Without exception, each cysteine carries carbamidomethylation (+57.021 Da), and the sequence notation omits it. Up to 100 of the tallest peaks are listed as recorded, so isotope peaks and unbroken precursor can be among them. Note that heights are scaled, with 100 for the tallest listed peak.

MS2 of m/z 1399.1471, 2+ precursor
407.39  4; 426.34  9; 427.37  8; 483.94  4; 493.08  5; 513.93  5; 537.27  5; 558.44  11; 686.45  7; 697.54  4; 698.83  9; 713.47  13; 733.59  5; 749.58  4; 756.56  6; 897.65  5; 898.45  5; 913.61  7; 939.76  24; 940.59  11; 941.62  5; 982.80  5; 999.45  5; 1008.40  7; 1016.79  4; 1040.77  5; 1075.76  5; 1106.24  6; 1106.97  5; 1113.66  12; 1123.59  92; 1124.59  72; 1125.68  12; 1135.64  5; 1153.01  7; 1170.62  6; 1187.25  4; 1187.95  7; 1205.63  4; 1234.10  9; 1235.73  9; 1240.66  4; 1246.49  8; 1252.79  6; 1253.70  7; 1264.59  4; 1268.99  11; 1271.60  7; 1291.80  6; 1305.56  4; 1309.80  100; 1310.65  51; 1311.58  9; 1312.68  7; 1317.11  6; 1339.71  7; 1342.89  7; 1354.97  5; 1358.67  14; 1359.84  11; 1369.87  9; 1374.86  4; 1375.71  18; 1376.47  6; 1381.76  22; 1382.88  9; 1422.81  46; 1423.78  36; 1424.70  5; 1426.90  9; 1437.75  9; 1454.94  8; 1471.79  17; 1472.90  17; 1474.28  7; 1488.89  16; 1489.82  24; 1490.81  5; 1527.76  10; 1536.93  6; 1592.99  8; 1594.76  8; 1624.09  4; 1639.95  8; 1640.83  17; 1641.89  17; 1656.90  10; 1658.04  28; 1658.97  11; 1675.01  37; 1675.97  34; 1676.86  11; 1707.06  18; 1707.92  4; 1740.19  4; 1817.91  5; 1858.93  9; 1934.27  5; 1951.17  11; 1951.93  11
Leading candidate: NFNSLGDVDENGIIGEPSPESAEPGPR, fairly high
Elemental formula: C118H181N33O46
Precursor mass error: -1.5 ppm
Backbone bonds with an ion: 11 of 26
Protein match: Uncharacterized protein (MXAN_3953, Q1D5E0)
Protein's organism: Myxococcus xanthus
Order not fixed by the main ion series: N1-F2, N3-V8, D9-E10, G12-I13, P17-S18, P19-E20, S21-E23, P24-R27
Peak labels: 426.34 (y4), 713.47 (y7), 939.76 (y9), 1123.59 (y11), 1252.79 (y12), 1309.80 (y13), 1422.81 (y14), 1592.99 (y16), 1707.06 (y17), 1951.17 (y19), 1268.99 (y25++), 1205.63 (b11), 1375.71 (b13), 1488.89 (b14), 1675.01 (b16), 1858.93 (b18), 1235.73 (y12-NH3), 1291.80 (y13-H2O), 1817.91 (y18-H2O), 558.44 (b5-H2O), 1358.67 (b13-NH3), 1471.79 (b14-NH3), 1527.76 (b15-H2O), 1656.90 (b16-H2O), 1658.04 (b16-NH3), 940.59 (y9 isotope), 1124.59 (y11 isotope), 1310.65 (y13 isotope), 1359.84 (b13-NH3 isotope), 1423.78 (y14 isotope), 1472.90 (b14-NH3 isotope), 1658.97 (b16-NH3 isotope), 1675.97 (b16 isotope), 1707.92 (y17 isotope)

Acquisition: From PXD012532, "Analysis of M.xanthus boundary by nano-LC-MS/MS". Sample origin: Myxococcus xanthus DK 1622. Recorded for this sample: strain: DK1622; material: colony cells from interaction zone; medium: CTT agar (1.5%); pairing: wild type with wild type (non-boundary); genotype: wild type. The digestion used trypsin. Mass spectrometer LTQ Orbitrap Velos, fragmentation CID. Fragment m/z values are accurate only to about 0.5.